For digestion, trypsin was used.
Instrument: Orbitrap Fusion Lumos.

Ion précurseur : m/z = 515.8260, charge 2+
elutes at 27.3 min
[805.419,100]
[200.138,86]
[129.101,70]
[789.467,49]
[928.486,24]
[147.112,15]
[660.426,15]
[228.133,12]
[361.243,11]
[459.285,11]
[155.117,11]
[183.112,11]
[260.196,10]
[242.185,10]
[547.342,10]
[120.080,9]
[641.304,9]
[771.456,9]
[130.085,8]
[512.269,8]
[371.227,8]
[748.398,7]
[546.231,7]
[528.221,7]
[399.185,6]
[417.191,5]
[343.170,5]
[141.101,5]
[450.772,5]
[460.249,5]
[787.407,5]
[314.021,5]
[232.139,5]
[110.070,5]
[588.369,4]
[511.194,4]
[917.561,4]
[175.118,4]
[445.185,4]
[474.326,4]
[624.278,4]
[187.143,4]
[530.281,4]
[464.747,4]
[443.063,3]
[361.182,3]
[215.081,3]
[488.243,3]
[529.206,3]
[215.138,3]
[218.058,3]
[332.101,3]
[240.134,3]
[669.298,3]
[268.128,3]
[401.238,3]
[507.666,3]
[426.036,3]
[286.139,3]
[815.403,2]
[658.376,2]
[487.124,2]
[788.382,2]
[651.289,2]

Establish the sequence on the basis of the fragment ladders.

With a charge of 2+, the precursor at m/z 515.8260 amounts to 1029.637 Da as a neutral molecule.

From a start of water plus a proton (19.018), the y ions read from the C-terminal end:
y1 147.112: +128.094 = K
y2 260.196: +113.084 = L/I
y ion 547.342: +287.146 = a gap (could be M + R, or T + W, in either order)
y ion 660.426: +113.084 = L/I
y ion 789.467: +129.041 = E
y ion 917.561: +128.094 = K
From the final y ion to the whole peptide (MH+): 113.08 = L/I

With a proton (1.007) as the starting point, the b ladder from the N-terminus reads:
b2 242.185: +241.178 = a gap (could be K + L/I, in either order)
b3 371.227: +129.042 = E
b ion 658.376: +287.149 = a gap (could be M + R, in either order)
b ion 771.456: +113.080 = L/I
Spacing between the final b ion and MH+ minus water: 241.18 = a gap (could be K + L/I, in either order)

Between the cleavages of b 658.376 and y 547.342, by the precursor mass: 174.07 = perhaps S + S

Result: LKEL[174.07]LLK, incomplete where a mass is shown. Leu and Ile weigh the same, so both are written L.

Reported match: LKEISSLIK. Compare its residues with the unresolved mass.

SS accounts for the 174.07 gap (calc. 174.064).
Peptide mass: 1029.643 Da (calculated).

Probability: 0.99
Labelled peaks: y1-H2O 129.10, y7 789.47, y1 147.11, y6 660.43, y8^2+ 459.29, y2 260.20, b2 242.19, y5 547.34, b7 771.46, y1-NH3 130.09, b3 371.23, y8-NH3^2+ 450.77, y8 917.56, int. ISSL 401.24, b6 658.38